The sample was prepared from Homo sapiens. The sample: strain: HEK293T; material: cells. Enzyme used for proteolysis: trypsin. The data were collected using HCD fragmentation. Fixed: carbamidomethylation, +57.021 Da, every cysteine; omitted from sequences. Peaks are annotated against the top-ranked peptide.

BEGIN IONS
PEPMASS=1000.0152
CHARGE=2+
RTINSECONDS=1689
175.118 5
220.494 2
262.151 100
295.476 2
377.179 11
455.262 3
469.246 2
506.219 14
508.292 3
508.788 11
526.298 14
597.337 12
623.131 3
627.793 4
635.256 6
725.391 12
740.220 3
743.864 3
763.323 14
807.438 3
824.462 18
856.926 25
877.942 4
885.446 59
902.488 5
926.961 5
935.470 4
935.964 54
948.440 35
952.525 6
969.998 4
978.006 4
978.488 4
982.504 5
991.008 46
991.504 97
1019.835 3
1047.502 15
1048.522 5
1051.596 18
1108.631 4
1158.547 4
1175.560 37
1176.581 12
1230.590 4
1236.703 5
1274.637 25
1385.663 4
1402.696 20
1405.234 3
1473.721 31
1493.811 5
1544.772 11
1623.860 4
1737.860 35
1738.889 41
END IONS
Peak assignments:
ion	m/z
y1 +R	175.118
y2 +S	262.151
y3 +D	377.179
y4 +E	506.219
y5 +E	635.256
y6 +Q	763.323
y8 +GK	948.440
y9 +V	1047.502
y10 +Q	1175.560
y11 +V	1274.637
y12 +Q	1402.696
y13 +A	1473.721
y14 +A	1544.772
y16++ +PA	856.926
y17++ +G	885.446
y18++ +T	935.964
b5	455.262
b6 +A	526.298
b7 +A	597.337
b8 +Q	725.391
b9 +V	824.462
b10 +Q	952.525
b11 +V	1051.596
b12 +G	1108.631
b13 +K	1236.703
b15 +QE	1493.811
b17 +ED	1737.860
y10-NH3	1158.547
y12-NH3	1385.663
y18-H2O++	926.961
b6-H2O	508.292
b9-NH3	807.438
parent-H2O++	991.008
parent-NH3++	991.504
Hits:
1. KTGPAAAQVQVGKQEEDSR (very high)
Monoisotopic mass: 1998.0130 Da
Precursor error: +1.4 ppm